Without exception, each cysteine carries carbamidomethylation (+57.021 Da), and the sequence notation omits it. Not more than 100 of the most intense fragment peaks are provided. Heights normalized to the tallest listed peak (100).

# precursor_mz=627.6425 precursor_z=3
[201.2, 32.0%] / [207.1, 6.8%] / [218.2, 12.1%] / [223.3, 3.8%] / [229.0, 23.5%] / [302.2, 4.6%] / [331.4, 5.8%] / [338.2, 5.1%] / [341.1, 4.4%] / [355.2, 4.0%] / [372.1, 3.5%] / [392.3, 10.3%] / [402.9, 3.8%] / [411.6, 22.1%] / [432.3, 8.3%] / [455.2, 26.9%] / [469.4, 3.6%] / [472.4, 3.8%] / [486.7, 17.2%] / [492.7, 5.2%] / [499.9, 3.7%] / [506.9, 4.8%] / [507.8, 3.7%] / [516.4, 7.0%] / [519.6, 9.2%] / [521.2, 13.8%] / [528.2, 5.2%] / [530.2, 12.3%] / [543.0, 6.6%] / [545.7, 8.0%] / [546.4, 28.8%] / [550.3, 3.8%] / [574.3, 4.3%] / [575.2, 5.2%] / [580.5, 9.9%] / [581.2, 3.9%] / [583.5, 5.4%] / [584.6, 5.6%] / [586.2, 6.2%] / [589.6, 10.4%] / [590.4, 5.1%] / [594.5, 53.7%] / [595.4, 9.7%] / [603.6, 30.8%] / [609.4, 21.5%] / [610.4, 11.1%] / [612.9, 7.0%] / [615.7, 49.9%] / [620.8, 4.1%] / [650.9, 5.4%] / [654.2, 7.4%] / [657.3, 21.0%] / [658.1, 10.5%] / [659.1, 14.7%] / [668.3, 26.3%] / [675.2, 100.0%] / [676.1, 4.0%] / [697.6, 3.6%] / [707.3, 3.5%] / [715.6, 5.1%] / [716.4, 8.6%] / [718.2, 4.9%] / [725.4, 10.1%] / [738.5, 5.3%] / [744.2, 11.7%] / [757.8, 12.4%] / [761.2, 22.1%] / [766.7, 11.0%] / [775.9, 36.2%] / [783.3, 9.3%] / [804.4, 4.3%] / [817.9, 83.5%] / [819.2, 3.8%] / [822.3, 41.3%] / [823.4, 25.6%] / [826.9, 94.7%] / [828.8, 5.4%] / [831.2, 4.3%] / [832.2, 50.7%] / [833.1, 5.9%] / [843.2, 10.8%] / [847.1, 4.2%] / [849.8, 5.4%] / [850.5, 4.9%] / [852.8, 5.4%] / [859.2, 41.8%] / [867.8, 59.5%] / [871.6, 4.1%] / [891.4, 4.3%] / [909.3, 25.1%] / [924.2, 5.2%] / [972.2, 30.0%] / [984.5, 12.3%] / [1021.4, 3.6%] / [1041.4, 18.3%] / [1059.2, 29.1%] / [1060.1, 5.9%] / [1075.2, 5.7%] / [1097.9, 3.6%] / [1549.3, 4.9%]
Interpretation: DIIKDEEESFENTLAK, 99%
PTMs: none
Chemical formula: C81H129N19O32
Precursor error: +0.3 ppm
Bond coverage: 11 of 15
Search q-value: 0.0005
Neutral mass: 1879.906 Da
Residues whose order the peaks leave open: I3-E7
Assignments:
218.2	y2
432.3	y4
675.2	y6
338.2	y6²⁺
822.3	y7
411.6	y7²⁺
909.3	y8
455.2	y8²⁺
519.6	y9²⁺
826.9	y14²⁺
589.6	y15³⁺
229.0	b2
843.2	b7
972.2	b8
486.7	b8²⁺
530.2	b9²⁺
603.6	b10²⁺
668.3	b11²⁺
725.4	b12²⁺
775.9	b13²⁺
832.2	b14²⁺
867.8	b15²⁺
528.2	y5-H2O
761.2	y13-H2O²⁺
817.9	y14-H2O²⁺
1041.4	b9-H2O
521.2	b9-H2O²⁺
716.4	b12-H2O²⁺
766.7	b13-H2O²⁺
676.1	y6+i
823.4	y7+i

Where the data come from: The sample was prepared from Oryza sativa. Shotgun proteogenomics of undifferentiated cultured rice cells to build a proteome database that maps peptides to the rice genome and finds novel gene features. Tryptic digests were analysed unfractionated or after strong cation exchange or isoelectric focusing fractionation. Enzyme used for proteolysis: trypsin. Spectrometer: LTQ Orbitrap. Fragment m/z values are accurate only to about 0.5.